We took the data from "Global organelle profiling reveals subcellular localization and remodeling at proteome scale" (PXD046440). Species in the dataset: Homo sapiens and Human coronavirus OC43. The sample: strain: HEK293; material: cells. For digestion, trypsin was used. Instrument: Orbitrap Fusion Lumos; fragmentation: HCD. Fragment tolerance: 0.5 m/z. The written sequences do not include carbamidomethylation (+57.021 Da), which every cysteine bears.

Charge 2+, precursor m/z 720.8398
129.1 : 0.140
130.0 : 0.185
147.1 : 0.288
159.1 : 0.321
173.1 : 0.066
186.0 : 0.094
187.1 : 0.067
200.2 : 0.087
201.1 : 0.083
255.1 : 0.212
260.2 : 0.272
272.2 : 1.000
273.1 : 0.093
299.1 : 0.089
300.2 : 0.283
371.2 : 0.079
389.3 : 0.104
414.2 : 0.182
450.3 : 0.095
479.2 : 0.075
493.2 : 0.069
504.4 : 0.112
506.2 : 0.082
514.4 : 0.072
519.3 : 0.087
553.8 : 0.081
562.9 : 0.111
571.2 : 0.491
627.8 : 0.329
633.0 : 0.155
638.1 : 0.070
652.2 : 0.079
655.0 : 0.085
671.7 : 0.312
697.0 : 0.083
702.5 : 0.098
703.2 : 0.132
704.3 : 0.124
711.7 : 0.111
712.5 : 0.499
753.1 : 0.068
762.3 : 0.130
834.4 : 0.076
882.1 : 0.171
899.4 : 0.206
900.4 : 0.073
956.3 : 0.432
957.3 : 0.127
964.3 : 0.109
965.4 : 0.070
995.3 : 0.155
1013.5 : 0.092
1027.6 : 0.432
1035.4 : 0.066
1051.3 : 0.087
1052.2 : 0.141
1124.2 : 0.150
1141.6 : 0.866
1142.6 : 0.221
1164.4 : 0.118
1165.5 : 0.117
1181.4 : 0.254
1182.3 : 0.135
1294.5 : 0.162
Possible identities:
1. WINAGHEEDELK | 0.99
Modifications: none
Formula: C63H93N17O22
Error: -2.1 ppm
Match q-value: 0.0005
Taxon: Homo sapiens
Residues whose order the peaks leave open: none
Fragment assignments: [(272.2, "a2"), (1141.6, "y10"), (571.2, "y10++"), (1027.6, "y9"), (956.3, "y8"), (627.8, "y11++"), (147.1, "y1"), (300.2, "b2"), (260.2, "y2"), (1181.4, "b10"), (1142.6, "y10 iso1"), (899.4, "y7"), (130.0, "y1-NH3"), (414.2, "b3"), (1294.5, "b11"), (633.0, "y5"), (1052.2, "b9"), (129.1, "y1-H2O"), (1182.3, "b10 iso1"), (762.3, "y6"), (957.3, "y8 iso1"), (1164.4, "b10-NH3"), (504.4, "y4"), (711.7, "precursor-H2O++"), (389.3, "y3"), (450.3, "y7++"), (371.2, "y3-H2O"), (479.2, "y8++"), (900.4, "y7 iso1"), (1035.4, "b9-NH3")]